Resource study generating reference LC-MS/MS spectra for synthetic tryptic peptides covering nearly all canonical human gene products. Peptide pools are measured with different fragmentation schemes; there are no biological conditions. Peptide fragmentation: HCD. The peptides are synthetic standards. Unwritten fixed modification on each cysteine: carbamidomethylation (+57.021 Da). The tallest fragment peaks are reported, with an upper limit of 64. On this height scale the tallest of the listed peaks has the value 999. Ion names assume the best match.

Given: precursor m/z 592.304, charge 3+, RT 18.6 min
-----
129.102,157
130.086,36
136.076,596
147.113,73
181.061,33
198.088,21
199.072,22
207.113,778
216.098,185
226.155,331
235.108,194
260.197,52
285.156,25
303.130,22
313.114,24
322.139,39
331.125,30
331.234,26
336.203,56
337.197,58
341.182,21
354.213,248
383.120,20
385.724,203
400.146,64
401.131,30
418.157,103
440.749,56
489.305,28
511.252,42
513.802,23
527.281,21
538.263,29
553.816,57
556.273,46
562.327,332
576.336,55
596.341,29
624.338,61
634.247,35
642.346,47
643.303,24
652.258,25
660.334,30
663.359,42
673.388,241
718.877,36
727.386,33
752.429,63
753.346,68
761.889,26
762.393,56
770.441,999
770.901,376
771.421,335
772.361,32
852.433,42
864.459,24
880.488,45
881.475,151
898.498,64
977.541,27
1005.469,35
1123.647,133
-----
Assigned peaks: 147.113 = y1; 260.197 = y2; 331.234 = y3; 489.305 = y5; 576.336 = y6; 673.388 = y7; 337.197 = y7(2+); 770.441 = y8; 385.724 = y8(2+); 898.498 = y9; 513.802 = y10(2+); 1123.647 = y11; 562.327 = y11(2+); 663.359 = y13(2+); 727.386 = y14(2+); 770.901 = y15(2+); 852.433 = y16(2+); 235.108 = b2; 322.139 = b3; 652.258 = b6; 1005.469 = b9; 129.102 = y1-H2O; 130.086 = y1-NH3; 752.429 = y8-H2O; 880.488 = y9-H2O; 881.475 = y9-NH3; 440.749 = y9-H2O(2+); 553.816 = y11-NH3(2+); 718.877 = y14-NH3(2+); 761.889 = y15-H2O(2+); 762.393 = y15-NH3(2+); 634.247 = b6-H2O; 207.113 = a2; 198.088 = SQ-H2O internal; 216.098 = SQ internal; 226.155 = PK internal; 303.130 = SQS internal; 313.114 = QSD-H2O internal; 331.125 = QSD internal; 341.182 = DPK internal; 354.213 = PKQ internal; 418.157 = SQSD internal; 511.252 = PPSGTA internal; 527.281 = PSGTAL internal; 136.076 = imm(Y)
Proposed sequence: AYSQSDPKQPPSGTALK
Assignment confidence: 99%
Alternative assignments: n/a
Modified residues: none
Chemical formula: C77H123N21O27
Monoisotopic mass: 1773.8897 Da
Matched intensity: 86%
Backbone bonds with an ion: 14 of 16
Residues the ladder does not order: S5-D6, G13-T14